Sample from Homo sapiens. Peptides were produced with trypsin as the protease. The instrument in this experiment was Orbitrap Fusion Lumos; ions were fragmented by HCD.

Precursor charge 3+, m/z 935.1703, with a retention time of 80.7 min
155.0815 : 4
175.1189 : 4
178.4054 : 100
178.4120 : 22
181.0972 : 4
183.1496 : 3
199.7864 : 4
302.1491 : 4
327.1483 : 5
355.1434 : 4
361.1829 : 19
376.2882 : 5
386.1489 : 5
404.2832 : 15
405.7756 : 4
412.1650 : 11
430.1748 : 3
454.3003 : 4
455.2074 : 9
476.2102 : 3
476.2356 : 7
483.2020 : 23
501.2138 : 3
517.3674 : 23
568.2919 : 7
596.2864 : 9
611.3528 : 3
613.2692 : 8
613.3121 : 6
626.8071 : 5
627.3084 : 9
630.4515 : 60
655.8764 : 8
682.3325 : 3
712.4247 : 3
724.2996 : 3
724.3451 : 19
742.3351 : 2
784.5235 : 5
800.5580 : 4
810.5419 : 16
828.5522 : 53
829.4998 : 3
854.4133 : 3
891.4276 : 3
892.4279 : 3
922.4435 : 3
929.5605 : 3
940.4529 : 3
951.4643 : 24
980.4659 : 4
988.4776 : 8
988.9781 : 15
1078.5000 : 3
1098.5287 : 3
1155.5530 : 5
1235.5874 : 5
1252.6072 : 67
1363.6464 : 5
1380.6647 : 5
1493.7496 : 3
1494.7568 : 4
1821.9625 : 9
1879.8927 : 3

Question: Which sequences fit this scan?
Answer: (tmtpro)-VLLPTPPC(cam)GALQPGFPLQHDGER
How sure: confident, 99%

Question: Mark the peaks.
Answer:
m/z 155.08: int. PG
m/z 175.12: y1
m/z 181.10: y3^2+
m/z 302.15: int. PGF
m/z 355.14: int. PPC(cam)
m/z 361.18: y3
m/z 376.29: a1
m/z 386.15: int. PC(cam)GA
m/z 404.28: b1
m/z 412.17: int. PPC(cam)G
m/z 476.21: y4
m/z 476.24: y8^2+
m/z 483.20: int. PPC(cam)GA
m/z 517.37: b2
m/z 596.29: int. PPC(cam)GAL
m/z 613.27: y5
m/z 626.81: y11^2+
m/z 630.45: b3
m/z 724.30: y6-17
m/z 800.56: a5
m/z 810.54: b5-18
m/z 828.55: b5
m/z 854.41: y7
m/z 891.43: y16^2+
m/z 951.46: y8
m/z 988.48: y18^2+
m/z 988.98: y18^2+ 13C
m/z 1098.53: y9
m/z 1155.55: y10
m/z 1235.59: y11-17
m/z 1252.61: y11
m/z 1363.65: y12-17
m/z 1380.66: y12
m/z 1493.75: y13
m/z 1494.76: y13 13C